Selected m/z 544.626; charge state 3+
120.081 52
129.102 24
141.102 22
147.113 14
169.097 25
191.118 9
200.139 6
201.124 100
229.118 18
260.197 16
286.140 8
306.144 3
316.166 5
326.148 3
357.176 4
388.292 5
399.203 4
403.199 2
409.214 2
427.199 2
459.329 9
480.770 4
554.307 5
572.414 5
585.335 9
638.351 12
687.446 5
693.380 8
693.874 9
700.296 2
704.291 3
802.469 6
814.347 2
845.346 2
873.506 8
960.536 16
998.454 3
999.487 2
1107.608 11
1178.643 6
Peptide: DIQPAFSADDIAKIK
Probability: 99%
Calculated monoisotopic mass: 1630.8566 Da | Bond coverage: 13 of 14 | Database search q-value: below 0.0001 | Protein match: DNA replication licensing factor MCM3 (Mcm3, P25206) | Protein positions: 271-285 | Species: Mus musculus
Assignments:
  147.11 y1+
  260.20 y2+
  388.29 y3+
  459.33 y4+
  572.41 y5+
  687.45 y6+
  802.47 y7+
  873.51 y8+
  960.54 y9+
  480.77 y9++
  1107.61 y10+
  554.31 y10++
  1178.64 y11+
  638.35 y12++
  229.12 b2+
  357.18 b3+
  129.10 y1-H2O+
  693.38 y13-H2O++
  693.87 y13-NH3++
  201.12 a2+
  141.10 internal-PA-CO
  169.10 internal-PA
  200.14 internal-AK
  306.14 internal-AFS
  316.17 internal-PAF
  403.20 internal-PAFS
  120.08 Imm-F

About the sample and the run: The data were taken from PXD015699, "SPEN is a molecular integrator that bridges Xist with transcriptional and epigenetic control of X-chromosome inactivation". Source organism: Mus musculus. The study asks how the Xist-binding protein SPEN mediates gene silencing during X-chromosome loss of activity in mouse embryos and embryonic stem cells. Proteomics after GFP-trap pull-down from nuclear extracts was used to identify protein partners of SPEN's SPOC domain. Experimental condition: material: nuclear extract; extract: GFP-trap immunoprecipitate. Proteolysis: trypsin. Setup: Q Exactive HF-X, HCD.